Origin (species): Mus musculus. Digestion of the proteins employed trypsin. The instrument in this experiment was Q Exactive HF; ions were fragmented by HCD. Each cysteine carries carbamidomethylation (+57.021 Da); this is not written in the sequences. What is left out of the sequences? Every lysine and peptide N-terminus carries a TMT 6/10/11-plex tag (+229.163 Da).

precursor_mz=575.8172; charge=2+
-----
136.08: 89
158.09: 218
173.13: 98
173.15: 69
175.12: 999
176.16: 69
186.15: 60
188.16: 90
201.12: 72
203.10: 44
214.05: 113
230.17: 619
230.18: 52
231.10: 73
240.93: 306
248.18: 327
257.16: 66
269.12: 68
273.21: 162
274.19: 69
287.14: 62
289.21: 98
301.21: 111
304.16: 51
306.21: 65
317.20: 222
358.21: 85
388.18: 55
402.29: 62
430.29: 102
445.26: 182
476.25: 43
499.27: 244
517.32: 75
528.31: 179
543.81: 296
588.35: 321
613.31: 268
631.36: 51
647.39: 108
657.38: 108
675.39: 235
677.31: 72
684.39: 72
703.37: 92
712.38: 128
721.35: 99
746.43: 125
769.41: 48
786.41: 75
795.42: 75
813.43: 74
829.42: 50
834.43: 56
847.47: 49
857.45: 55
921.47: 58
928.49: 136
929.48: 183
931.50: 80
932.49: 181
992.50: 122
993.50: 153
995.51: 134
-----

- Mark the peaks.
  [(158.09, "y1-NH3"), (175.12, "y1"), (230.17, "tag ion"), (287.14, "y2-NH3"), (289.21, "a1"), (304.16, "y2"), (317.20, "b1"), (388.18, "y3-NH3"), (402.29, "a2"), (430.29, "b2"), (476.25, "y4"), (517.32, "b3"), (647.39, "a5"), (657.38, "b5-H2O"), (675.39, "b5"), (721.35, "y7"), (746.43, "b6"), (834.43, "y8"), (847.47, "b7")]

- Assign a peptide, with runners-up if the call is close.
  SLSGTATER
Reliability: confident, 99%

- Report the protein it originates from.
  Bridge-like lipid transfer protein family member 1 (Bltp1, A2AAE1), residues 3779 to 3787.

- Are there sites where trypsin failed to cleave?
  No missed sites.

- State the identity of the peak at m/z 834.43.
  The annotation at m/z 834.43 is y8, which stands for the last 8 residues (LSGTATER), charge 1+.

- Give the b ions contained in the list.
  b1, b2, b3, b5, b6 and b7.